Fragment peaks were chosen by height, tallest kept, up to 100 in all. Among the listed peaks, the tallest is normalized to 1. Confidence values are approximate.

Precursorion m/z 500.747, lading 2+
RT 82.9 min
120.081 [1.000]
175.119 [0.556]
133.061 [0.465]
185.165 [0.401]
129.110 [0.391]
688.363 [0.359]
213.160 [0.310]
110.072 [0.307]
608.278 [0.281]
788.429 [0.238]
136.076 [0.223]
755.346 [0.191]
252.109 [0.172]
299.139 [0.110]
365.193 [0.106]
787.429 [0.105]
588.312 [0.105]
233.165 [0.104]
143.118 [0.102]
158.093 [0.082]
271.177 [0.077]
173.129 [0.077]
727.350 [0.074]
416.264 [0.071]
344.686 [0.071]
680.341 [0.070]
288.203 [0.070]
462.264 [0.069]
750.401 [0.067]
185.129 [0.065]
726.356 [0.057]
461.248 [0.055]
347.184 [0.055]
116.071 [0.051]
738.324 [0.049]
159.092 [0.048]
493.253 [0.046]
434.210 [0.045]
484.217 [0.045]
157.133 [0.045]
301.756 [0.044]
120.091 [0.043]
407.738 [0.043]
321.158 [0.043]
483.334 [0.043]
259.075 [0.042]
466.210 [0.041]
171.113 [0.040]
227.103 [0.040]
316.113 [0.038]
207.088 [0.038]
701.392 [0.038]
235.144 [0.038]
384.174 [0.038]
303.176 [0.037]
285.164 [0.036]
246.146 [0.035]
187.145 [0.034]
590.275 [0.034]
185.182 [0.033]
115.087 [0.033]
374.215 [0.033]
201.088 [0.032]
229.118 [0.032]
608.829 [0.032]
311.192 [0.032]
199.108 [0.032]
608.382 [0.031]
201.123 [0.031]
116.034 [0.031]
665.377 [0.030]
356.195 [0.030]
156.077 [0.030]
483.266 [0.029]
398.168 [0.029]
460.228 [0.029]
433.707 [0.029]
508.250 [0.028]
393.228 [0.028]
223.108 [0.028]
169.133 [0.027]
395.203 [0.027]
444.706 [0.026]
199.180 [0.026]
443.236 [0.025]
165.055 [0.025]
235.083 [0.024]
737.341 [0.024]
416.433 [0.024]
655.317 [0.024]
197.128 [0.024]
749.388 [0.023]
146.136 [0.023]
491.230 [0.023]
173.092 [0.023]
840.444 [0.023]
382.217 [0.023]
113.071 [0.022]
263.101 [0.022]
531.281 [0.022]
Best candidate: HNLQDFIN
Probability: 98%
Mods: none; Formula: C44H65N13O14; Explained intensity: 34%; Cleavages seen: 6 of 7; Precursor neutral mass: 999.479 Da
What each peak is: immonium H (110.072), y1-NH3 (116.034), immonium F (120.081), y1 (133.061), y2-NH3 (229.118), b2-NH3 (235.083), y2 (246.146), b2 (252.109), b3-H2O (347.184), int NLQ (356.195), b3 (365.193), b4 (493.253), b5-H2O (590.275), b5 (608.278), a6 (727.350), b6-H2O (737.341), b6-NH3 (738.324), y6 (749.388), b6 (755.346)

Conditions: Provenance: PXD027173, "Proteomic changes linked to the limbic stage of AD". The sample was prepared from Homo sapiens. Recorded for this sample: material: brain tissue, entorhinal cortex; clinical group: Alzheimer's disease (Braak stage III-IV); extract: NAS-d3 chemical acetylation, unenriched peptides (global proteome and acetylome). Cleaved with trypsin. The instrument in this experiment was Q Exactive HF; ions were fragmented by HCD.